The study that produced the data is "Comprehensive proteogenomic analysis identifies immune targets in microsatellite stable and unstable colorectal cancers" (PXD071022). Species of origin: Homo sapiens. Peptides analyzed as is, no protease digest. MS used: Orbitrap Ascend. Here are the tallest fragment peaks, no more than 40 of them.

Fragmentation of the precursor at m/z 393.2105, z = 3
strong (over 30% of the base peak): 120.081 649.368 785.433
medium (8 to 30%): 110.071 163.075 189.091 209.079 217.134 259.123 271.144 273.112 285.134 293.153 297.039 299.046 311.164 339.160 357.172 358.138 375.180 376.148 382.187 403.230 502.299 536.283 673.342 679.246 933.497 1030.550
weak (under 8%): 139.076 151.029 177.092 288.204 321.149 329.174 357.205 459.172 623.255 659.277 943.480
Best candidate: FPFHFVDRL (99%)
Mods: none | Error: +1.4 ppm | Share of listed intensity explained: 44% | Bond coverage: 6 of 8 | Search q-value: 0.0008
Peak labels:
y2 288.204
y3 403.230
y4 502.299
y5 649.368
y7 933.497
y8 1030.550
a2 217.134
FH internal 285.134
PFH internal 382.187
H immonium 110.071
F immonium 120.081